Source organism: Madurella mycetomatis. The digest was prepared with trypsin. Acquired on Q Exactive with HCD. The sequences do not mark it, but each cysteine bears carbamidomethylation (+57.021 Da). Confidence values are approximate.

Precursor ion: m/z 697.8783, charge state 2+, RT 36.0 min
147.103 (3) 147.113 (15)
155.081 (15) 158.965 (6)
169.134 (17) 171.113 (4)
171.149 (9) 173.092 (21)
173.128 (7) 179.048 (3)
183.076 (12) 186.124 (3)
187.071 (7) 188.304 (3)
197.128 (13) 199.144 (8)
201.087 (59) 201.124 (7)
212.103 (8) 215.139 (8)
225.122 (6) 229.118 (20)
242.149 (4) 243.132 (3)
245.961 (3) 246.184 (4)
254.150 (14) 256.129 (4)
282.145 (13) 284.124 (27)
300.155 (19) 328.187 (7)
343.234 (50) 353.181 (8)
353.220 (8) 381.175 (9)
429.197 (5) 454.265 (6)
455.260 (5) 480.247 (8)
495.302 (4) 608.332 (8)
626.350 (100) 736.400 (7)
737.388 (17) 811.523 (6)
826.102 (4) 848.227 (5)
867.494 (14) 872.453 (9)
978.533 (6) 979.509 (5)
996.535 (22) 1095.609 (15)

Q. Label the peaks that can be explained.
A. [(626.350, "y6+"), (201.087, "b2+"), (343.234, "y3+"), (284.124, "internal PGE"), (996.535, "y9+"), (173.092, "a2+"), (229.118, "internal VE"), (300.155, "b3+"), (169.134, "internal PV-CO"), (737.388, "y7-NH3+"), (147.113, "y1+"), (1095.609, "y10+"), (155.081, "internal PG"), (867.494, "y8+"), (197.128, "internal PV"), (282.145, "b3-H2O+"), (183.076, "b2-H2O+"), (381.175, "internal PGEP"), (171.149, "internal VV-CO"), (480.247, "internal PGEPV"), (199.144, "internal VV"), (215.139, "internal EL-CO"), (201.124, "internal VE-CO"), (328.187, "internal VVE"), (187.071, "internal GE"), (736.400, "y7-H2O+"), (454.265, "y4-H2O+"), (225.122, "internal EL-H2O"), (978.533, "y9-H2O+"), (979.509, "y9-NH3+"), (242.149, "internal LQ"), (246.184, "y2+"), (171.113, "internal AV"), (243.132, "internal EL")]

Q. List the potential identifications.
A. EAVVELQPGEPVK (confidence 0.99)

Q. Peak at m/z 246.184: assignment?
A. That's y2+ at m/z 246.184, in other words the last 2 residues (VK), charge 1+.

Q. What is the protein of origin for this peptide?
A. Curved DNA-binding protein (MMYC01_202452, A0A175WAI3), residues 97 to 109.

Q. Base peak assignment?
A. The peak at m/z 626.350 comes from y6+, that is, the last 6 residues (PGEPVK), charge 1+.